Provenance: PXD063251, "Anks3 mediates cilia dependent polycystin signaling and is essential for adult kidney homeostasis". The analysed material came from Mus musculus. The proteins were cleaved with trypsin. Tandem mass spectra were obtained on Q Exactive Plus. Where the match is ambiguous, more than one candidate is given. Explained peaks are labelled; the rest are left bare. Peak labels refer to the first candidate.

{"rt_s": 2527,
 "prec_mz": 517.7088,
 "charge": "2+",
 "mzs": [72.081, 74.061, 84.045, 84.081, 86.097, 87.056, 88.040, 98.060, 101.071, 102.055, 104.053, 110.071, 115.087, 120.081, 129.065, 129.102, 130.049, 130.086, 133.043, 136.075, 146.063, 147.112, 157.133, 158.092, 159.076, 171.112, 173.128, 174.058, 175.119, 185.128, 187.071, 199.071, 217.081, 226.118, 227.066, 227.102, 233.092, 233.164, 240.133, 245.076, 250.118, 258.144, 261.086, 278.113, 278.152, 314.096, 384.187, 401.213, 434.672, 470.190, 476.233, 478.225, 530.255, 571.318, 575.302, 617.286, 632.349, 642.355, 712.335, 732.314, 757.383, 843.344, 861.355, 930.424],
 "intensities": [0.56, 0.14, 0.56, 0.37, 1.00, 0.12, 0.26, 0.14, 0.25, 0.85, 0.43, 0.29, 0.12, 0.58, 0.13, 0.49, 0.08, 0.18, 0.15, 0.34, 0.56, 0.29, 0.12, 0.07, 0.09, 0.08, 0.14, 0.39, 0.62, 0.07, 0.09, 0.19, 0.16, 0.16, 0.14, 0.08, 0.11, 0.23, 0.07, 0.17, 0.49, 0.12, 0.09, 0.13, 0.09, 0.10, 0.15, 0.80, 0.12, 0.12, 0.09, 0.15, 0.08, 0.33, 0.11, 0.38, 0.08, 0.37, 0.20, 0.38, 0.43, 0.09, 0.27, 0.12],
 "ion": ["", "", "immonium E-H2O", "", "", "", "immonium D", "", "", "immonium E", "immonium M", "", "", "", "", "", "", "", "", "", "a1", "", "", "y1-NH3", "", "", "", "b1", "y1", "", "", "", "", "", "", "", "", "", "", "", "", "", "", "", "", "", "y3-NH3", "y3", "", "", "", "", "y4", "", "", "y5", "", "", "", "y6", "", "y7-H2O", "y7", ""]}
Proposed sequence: (ac)-MEDSEPER (99%)
Formula: C40H63N11O19S; Error: +0.8 ppm; Backbone bonds with an ion: 6 of 7; Stretches of unproven order: P6-E7